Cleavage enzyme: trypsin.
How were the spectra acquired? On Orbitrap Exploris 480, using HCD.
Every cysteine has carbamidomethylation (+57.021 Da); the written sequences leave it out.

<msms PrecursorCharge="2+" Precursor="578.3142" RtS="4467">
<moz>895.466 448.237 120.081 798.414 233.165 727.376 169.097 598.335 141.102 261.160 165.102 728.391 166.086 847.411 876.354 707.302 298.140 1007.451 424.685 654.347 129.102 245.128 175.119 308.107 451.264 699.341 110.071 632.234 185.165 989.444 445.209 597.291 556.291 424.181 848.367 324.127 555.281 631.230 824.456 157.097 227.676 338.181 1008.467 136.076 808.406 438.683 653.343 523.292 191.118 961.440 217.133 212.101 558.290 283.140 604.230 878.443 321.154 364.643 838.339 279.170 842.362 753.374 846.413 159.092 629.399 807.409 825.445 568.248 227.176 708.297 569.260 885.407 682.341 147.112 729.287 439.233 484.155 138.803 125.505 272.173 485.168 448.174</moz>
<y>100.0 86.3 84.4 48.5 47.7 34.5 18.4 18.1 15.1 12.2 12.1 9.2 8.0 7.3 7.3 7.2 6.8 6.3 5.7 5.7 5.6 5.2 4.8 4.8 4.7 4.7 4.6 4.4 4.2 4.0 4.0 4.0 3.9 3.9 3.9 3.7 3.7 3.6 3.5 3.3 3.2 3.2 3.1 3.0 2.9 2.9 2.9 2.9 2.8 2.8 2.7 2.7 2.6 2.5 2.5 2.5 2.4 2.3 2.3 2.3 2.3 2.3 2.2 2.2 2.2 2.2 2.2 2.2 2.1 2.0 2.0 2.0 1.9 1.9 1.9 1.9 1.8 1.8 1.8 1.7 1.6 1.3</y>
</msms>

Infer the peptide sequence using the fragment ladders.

A precursor at m/z 578.3142 with charge 2+ means a neutral mass of 1154.614 Da.

The y ions, taken from the C-terminus, build up from water plus a proton (19.018):
y1 175.119: +156.101 = R
y2 338.181: +163.062 = Y
y3 451.264: +113.083 = L/I
y4 598.335: +147.071 = F
y5 727.376: +129.041 = E
y6 798.414: +71.038 = A
y7 895.466: +97.052 = P
From the final y ion to the full peptide (MH+): 260.16 = tentatively F + L/I, order unknown

b ions: N-terminus first, starting mass one proton (1.007):
b2 261.160: +260.153 = tentatively F + L/I, order unknown
b ion 558.290: +297.130 = a gap, not read here

That gives (260.153 Da)PAEFLYR; these steps do not settle the rest. L is written for L/I.

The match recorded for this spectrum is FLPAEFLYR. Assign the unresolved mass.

260.153: FL, 260.152 by calculation
Whole peptide: calculated 1154.612 Da, measured 1154.614.

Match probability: 0.99
Ions assigned: 175.119 y1; 338.181 y2; 451.264 y3; 598.335 y4; 727.376 y5; 798.414 y6; 895.466 y7; 448.237 y7++; 261.160 b2; 558.290 b5; 321.154 y2-NH3; 878.443 y7-NH3; 439.233 y7-H2O++; 233.165 a2; 141.102 internal-PA-CO; 169.097 internal-PA; 298.140 internal-PAE; 445.209 internal-PAEF; 120.081 imm. F; 136.076 imm. Y